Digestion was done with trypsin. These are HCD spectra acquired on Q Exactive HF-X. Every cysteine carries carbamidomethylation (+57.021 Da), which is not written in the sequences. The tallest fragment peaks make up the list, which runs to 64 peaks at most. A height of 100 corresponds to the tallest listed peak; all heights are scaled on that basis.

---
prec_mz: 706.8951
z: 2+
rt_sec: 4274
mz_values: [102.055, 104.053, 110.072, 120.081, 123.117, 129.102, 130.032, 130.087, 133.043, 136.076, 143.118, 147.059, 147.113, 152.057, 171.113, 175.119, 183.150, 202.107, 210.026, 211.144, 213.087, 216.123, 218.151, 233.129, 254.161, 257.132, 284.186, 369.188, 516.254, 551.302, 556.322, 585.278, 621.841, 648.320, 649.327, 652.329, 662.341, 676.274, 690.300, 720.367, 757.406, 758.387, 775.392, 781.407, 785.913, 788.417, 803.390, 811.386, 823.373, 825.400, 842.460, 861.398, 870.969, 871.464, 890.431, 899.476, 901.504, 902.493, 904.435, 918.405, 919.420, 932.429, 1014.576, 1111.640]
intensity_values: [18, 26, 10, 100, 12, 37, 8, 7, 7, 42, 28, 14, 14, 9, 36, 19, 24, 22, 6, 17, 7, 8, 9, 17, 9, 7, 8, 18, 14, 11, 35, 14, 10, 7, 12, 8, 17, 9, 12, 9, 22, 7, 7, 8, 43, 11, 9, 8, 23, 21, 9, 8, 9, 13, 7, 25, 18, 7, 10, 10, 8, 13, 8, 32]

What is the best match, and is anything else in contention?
{"AVMPLLNDEVIAK": "99%"}

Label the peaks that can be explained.
- 129.102: y1-H2O
- 171.113: b2
- 556.322: y10++
- 1111.640: y10
- 143.118: a2
- 104.053: M immonium
- 102.055: E immonium
- 901.504: y8
- 147.113: y1
- 788.417: y7
- 621.841: y11++
- 218.151: y2
- 1014.576: y9
- 130.087: y1-NH3

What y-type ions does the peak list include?
y1, y2, y7, y8, y9, y10 and y11.

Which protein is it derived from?
Arsenite methyltransferase (Esi_0180_0016, D7FNT5), residues 113 to 125.